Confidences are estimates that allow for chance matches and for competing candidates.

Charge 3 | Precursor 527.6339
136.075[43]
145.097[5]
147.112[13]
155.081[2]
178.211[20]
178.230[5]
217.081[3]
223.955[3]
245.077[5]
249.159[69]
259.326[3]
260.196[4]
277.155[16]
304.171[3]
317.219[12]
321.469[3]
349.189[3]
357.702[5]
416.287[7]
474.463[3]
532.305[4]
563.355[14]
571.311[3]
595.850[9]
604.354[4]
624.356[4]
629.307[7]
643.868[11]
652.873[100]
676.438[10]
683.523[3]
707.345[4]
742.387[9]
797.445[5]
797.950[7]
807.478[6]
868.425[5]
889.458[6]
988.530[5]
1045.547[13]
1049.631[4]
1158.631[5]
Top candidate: YIPGTK(+114.04)MIFVGIK
Confidence: very high, 99%
Modified residues: a diglycine remnant of ubiquitin on K6
Theoretical neutral mass: 1579.8796 Da
Explained intensity: 69%
Bonds covered: 8 of 12
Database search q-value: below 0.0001
Source protein: Cytochrome c (CYCS, P99999)
Assignments:
  652.87 y11²⁺
  249.16 a2
  136.08 immonium Y
  277.16 b2
  563.36 y5
  147.11 y1
  317.22 y3
  643.87 y11-H2O²⁺
  676.44 y6
  742.39 internal PGTK(+114.04)MI
  629.31 internal PGTK(+114.04)M
  416.29 y4
  807.48 y7
  260.20 y2
  155.08 internal PG

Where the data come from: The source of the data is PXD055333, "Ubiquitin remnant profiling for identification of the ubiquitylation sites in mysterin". The biological material was derived from Homo sapiens. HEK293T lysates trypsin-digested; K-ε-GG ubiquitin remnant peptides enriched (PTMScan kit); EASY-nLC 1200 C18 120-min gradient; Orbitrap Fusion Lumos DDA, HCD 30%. Conditions of this sample: strain: HEK293T; material: cells; extract: K-ε-GG ubiquitin remnant peptide enrichment. The proteins were cleaved with trypsin. Acquisition: HCD on Orbitrap Fusion Lumos.